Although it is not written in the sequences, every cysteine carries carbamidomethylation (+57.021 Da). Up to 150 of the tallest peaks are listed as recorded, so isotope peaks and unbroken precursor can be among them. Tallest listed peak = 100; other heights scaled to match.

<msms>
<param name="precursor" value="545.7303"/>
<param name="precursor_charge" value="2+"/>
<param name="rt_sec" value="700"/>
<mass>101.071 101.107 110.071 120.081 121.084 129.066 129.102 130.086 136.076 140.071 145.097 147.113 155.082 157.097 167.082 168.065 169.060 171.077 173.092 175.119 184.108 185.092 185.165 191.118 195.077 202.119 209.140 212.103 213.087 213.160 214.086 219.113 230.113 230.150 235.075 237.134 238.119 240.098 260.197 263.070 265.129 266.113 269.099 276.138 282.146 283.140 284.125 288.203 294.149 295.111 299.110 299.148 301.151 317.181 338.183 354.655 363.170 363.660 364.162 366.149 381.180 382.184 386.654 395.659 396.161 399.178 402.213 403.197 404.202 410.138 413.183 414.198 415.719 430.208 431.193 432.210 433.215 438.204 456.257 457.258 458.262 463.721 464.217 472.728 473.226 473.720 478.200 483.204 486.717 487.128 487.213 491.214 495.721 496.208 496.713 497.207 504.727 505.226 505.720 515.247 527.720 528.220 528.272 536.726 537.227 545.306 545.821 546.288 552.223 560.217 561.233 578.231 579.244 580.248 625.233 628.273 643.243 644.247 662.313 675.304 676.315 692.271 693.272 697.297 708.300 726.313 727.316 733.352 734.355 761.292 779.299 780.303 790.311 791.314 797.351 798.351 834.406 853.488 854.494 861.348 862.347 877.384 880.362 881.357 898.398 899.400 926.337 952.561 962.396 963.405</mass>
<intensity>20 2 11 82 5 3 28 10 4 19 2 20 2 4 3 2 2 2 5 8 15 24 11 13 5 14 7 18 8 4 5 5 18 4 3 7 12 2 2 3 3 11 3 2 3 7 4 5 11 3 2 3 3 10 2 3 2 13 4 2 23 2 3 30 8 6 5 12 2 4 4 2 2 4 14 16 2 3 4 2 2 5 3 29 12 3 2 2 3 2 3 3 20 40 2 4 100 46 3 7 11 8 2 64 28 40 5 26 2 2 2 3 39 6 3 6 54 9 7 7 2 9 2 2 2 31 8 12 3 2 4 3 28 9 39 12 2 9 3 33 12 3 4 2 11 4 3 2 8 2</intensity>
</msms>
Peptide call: QTAFM[Oxidation]DSM[Oxidation]K (confident, 99%)
PTMs: oxidation on M5 and oxidation on M8; Theoretical neutral mass: 1089.4471 Da; Explained intensity: 58%; Cleavages seen: 8 of 8; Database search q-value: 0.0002; Order not shown by the fragments: none
What each peak is: 101.071 a1+, 101.107 imm. K, 120.081 imm. F, 121.084 imm. F isotope, 129.102 y1-H2O+, 130.086 y1-NH3+, 145.097 internal TA-CO, 147.113 y1+, 155.082 internal TA-H2O, 173.092 internal TA, 191.118 internal AF-CO, 202.119 a2+, 212.103 b2-H2O+, 213.087 b2-NH3+, 219.113 internal AF, 230.113 b2+, 230.150 y2-CH4SO+, 235.075 internal SM[Oxidation], 263.070 internal M[Oxidation]D, 276.138 y2-H2O+, 283.140 b3-H2O+, 284.125 b3-NH3+, 294.149 y2+, 295.111 internal FM[Oxidation], 301.151 b3+, 317.181 y3-CH4SO+, 363.170 y3-H2O+, 363.660 y6-CH4SO++, 364.162 y6-CH4SO++ isotope, 366.149 internal AFM[Oxidation], 381.180 y3+, 382.184 y3+ isotope, 386.654 y6-H2O++, 395.659 y6++, 396.161 y6++ isotope, 410.138 internal FM[Oxidation]D, 430.208 b4-H2O+, 431.193 b4-NH3+, 432.210 y4-CH4SO+, 433.215 y4-CH4SO+ isotope, 478.200 y4-H2O+, 496.208 y4+, 536.726 precursor-H2O++, 537.227 precursor-H2O++ isotope, 578.231 b5-NH3+, 579.244 y5-CH4SO+, 580.248 y5-CH4SO+ isotope, 625.233 y5-H2O+, 643.243 y5+, 644.247 y5+ isotope, 692.271 b6-H2O+, 693.272 b6-H2O+ isotope, 726.313 y6-CH4SO+, 727.316 y6-CH4SO+ isotope, 779.299 b7-H2O+, 780.303 b7-H2O+ isotope, 790.311 y6+, 791.314 y6+ isotope, 797.351 y7-CH4SO+, 798.351 y7-CH4SO+ isotope, 861.348 y7+, 862.347 y7+ isotope, 898.398 y8-CH4SO+, 899.400 y8-CH4SO+ isotope, 926.337 b8-H2O+, 962.396 y8+, 963.405 y8+ isotope

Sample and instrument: Enzymatic digestion was performed using trypsin. MS instrument: Orbitrap Exploris 480 | fragmentation: HCD.